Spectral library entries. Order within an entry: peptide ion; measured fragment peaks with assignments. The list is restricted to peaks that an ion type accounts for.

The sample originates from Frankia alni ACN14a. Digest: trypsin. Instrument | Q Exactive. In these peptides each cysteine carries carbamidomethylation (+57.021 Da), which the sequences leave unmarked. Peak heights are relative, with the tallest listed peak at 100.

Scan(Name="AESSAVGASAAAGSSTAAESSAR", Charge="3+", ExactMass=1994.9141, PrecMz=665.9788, mz_array=[143.082, 159.077, 173.092, 175.119, 198.088, 201.087, 212.103, 216.098, 228.098, 228.135, 230.114, 246.109, 246.156, 270.109, 287.136, 288.117, 301.151, 333.190, 345.179, 357.143, 418.194, 420.220, 428.174, 446.188, 527.249, 545.255, 549.263, 620.300, 655.310, 691.337, 742.345, 792.386, 813.376, 879.415, 884.414, 902.428, 966.448, 1005.465, 1023.472, 1076.495, 1094.509, 1147.541, 1148.544, 1165.557], intensity_array=[11, 9, 45, 28, 9, 55, 5, 8, 18, 4, 9, 10, 5, 4, 11, 16, 4, 13, 4, 11, 4, 40, 18, 21, 7, 16, 49, 100, 4, 74, 10, 47, 15, 36, 8, 8, 24, 13, 70, 14, 36, 5, 5, 16], assignment=["int AA", "int SA", "a2", "y1", "int GAS-H2O", "b2", "int ASA-H2O", "int GAS", "int SSA-H2O", "int AVG", "int ASA", "int SSA", "y2", "b3-H2O", "int GASA", "b3", "int ASAA", "y3", "int SSAV", "b4-H2O", "a5", "y4", "b5-H2O", "b5", "b6-H2O", "b6", "y5", "y6", "b8-H2O", "y7", "b9-H2O", "y8", "b10-H2O", "y9", "b11-H2O", "b11", "y10", "y11-H2O", "y11", "y12-H2O", "y12", "y13-H2O", "y13-H2O M+1", "y13"])
Conf.: 99%

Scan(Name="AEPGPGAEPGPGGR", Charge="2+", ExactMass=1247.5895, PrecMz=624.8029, mz_array=[155.081, 173.092, 175.119, 201.087, 226.119, 309.155, 355.159, 380.194, 447.724, 476.237, 509.237, 515.755, 524.762, 540.289, 615.803, 669.328, 797.393, 894.442, 951.464, 1048.513], intensity_array=[18, 11, 19, 5, 4, 4, 13, 27, 68, 13, 19, 4, 100, 58, 4, 11, 10, 17, 15, 5], assignment=["int PG", "a2", "y1", "b2", "int PGA", "int PGPG", "b4", "int PGPGA", "y10++", "y11++", "b6", "y12-H2O++", "y12++", "y6", "precursor-H2O++", "y7", "y9", "y10", "y11", "y12"])
Conf.: 99%

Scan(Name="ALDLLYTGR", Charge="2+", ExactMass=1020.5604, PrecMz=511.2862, mz_array=[74.061, 86.097, 88.040, 112.087, 136.076, 157.109, 157.134, 158.093, 159.076, 175.119, 185.129, 199.181, 201.124, 215.116, 227.176, 229.118, 232.141, 300.156, 316.159, 333.188, 342.203, 385.246, 413.240, 479.224, 496.253, 609.337, 722.419, 837.447], intensity_array=[12, 100, 2, 2, 6, 1, 48, 2, 2, 14, 21, 3, 14, 1, 2, 8, 2, 25, 3, 7, 5, 2, 4, 2, 24, 20, 12, 19], assignment=["T immonium", "L/I immonium", "D immonium", "R-NH3 immonium", "Y immonium", "y1-H2O", "a2", "y1-NH3", "int TG", "y1", "b2", "int LL-CO", "int LD-CO", "y2-NH3", "int LL", "int LD", "y2", "b3", "y3-NH3", "y3", "int LDL", "a4", "b4", "y4-NH3", "y4", "y5", "y6", "y7"])
Conf.: 99%